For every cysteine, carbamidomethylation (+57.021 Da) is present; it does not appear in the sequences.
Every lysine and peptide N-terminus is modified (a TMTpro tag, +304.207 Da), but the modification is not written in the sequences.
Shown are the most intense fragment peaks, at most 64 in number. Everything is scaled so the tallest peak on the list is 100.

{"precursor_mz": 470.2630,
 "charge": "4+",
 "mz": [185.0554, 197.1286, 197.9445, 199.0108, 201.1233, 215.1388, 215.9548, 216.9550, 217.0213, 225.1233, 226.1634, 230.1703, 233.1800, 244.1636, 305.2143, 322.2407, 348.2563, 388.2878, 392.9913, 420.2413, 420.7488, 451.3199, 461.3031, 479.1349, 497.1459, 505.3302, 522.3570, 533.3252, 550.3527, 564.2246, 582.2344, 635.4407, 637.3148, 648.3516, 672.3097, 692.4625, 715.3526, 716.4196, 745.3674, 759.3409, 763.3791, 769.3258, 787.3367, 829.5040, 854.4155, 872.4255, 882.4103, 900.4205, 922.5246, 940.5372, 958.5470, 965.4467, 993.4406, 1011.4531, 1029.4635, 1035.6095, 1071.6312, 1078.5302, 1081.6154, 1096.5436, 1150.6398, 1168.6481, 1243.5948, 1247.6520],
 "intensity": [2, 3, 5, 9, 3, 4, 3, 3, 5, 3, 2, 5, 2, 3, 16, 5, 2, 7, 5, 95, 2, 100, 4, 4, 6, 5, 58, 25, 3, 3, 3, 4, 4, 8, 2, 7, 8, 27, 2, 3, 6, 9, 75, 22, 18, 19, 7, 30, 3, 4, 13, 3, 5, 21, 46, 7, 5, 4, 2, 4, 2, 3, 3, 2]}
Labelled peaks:
| m/z | ion |
|---|---|
| 197.1286 | IT-H2O internal |
| 215.1388 | IT internal |
| 226.1634 | y1 2+ |
| 305.2143 | cleaved tag |
| 420.2413 | b1 |
| 451.3199 | y1 |
| 497.1459 | DD[+23.9581]LE internal |
| 505.3302 | a2 |
| 522.3570 | y2 |
| 533.3252 | b2 |
| 635.4407 | y3 |
| 648.3516 | b3 |
| 759.3409 | a4 |
| 769.3258 | b4-H2O |
| 787.3367 | b4 |
| 872.4255 | a5 |
| 882.4103 | b5-H2O |
| 900.4205 | b5 |
| 1011.4531 | b6-H2O |
| 1029.4635 | b6 |
| 1243.5948 | b8 |
First choice: DIDDLEITLAK + an aluminium ion in place of three protons (+23.958 Da) (site open) (45%) / DIDDLELTLAK + an aluminium ion in place of three protons (+23.958 Da) (site open) (45%)
The I/L forms fit the peaks equally well.
Observed mass: 1877.023 Da

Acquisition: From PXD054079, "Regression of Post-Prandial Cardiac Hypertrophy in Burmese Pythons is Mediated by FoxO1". Sample: Python bivittatus. Experimental condition: material: heart ventricle tissue; mixed: pooled feeding timepoints (TMT multiplex). Proteins were digested with trypsin. Which instrument? Q Exactive HF-X. Peaks come from MaxQuant's processed lists, in which most multiply charged fragments are given as 1+.